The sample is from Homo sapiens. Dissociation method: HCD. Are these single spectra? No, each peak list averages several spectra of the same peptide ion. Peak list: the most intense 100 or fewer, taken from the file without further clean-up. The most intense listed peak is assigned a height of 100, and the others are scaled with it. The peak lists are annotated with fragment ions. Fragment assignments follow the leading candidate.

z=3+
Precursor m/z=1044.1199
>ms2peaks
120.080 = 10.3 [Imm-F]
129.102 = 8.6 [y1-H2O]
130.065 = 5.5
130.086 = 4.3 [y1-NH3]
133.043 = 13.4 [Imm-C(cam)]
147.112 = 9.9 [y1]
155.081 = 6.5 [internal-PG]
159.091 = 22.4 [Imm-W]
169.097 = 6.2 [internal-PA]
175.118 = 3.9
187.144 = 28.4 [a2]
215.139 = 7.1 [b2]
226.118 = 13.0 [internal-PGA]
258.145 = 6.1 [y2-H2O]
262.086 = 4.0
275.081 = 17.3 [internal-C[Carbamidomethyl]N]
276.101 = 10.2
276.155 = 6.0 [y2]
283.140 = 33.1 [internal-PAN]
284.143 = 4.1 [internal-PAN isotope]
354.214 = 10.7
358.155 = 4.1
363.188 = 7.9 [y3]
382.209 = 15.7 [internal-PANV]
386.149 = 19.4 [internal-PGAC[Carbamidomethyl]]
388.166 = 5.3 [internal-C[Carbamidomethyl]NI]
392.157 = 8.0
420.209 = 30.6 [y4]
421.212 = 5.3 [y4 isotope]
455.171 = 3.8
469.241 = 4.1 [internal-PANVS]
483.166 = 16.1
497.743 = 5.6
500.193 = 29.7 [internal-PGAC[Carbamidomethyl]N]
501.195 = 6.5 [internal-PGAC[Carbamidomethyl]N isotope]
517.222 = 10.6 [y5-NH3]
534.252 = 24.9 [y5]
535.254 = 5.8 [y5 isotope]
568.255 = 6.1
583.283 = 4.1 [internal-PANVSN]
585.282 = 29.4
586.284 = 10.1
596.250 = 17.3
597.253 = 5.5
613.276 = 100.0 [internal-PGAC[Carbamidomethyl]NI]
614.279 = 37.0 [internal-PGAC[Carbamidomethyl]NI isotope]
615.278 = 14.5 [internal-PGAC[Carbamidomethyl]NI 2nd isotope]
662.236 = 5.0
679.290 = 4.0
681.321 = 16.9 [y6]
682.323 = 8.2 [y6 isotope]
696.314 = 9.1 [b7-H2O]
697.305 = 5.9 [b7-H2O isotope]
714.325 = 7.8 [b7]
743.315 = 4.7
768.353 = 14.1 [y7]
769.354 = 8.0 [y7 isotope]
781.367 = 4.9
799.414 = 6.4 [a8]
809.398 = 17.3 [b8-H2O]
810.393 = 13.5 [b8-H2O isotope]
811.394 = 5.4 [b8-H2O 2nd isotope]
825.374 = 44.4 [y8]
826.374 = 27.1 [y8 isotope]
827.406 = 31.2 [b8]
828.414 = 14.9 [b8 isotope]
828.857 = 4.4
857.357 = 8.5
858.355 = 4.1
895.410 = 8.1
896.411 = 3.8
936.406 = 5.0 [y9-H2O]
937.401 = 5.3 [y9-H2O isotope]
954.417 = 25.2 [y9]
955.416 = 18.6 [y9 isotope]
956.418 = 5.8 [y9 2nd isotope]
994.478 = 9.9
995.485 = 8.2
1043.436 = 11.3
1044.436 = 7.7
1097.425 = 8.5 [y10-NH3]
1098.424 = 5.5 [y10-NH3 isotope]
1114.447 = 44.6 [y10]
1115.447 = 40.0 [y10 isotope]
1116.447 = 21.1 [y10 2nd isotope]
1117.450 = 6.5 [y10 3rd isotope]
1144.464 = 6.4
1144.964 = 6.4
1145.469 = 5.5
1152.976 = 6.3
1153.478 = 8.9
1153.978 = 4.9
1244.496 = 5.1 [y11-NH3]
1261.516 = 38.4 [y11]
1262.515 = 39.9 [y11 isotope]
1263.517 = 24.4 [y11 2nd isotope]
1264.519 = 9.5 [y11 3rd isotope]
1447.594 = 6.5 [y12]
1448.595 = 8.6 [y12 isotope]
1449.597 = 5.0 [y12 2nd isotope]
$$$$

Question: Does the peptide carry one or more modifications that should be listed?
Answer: Yes. Present: carbamidomethylation on C6, carbamidomethylation on C15 and carbamidomethylation on C19.

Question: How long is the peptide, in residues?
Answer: 28 residues in total.

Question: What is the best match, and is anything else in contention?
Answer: TLPGAC[Carbamidomethyl]NIPANVSNC[Carbamidomethyl]NWFC[Carbamidomethyl]EGSFNGSEK (high)

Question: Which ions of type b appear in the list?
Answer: b2, b7 and b8.